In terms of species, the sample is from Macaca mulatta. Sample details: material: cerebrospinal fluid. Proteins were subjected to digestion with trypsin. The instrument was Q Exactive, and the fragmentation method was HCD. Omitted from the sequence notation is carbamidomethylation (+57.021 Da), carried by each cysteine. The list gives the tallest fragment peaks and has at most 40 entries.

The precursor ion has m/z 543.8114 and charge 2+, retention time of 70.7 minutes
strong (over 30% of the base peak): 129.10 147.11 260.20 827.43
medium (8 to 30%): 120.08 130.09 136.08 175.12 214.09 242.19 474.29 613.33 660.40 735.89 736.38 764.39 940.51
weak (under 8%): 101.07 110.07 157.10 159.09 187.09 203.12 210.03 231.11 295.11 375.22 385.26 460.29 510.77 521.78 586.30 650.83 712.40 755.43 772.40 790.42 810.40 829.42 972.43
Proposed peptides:
1) RLEVDVDIK, 0.99
Calculated monoisotopic mass: 1085.6081 Da
Error: +0.2 ppm
Intensity explained: 61%
Bonds covered: 4 of 8
Observed mass: 1085.608 Da
Fragment matches:
129.10: y_1-H2O
130.09: y_1-NH3
147.11: y_1
242.19: y_2-H2O
260.20: y_2
375.22: y_3
474.29: y_4
613.33: b_5
712.40: b_6
810.40: b_7-NH3
827.43: b_7
940.51: b_8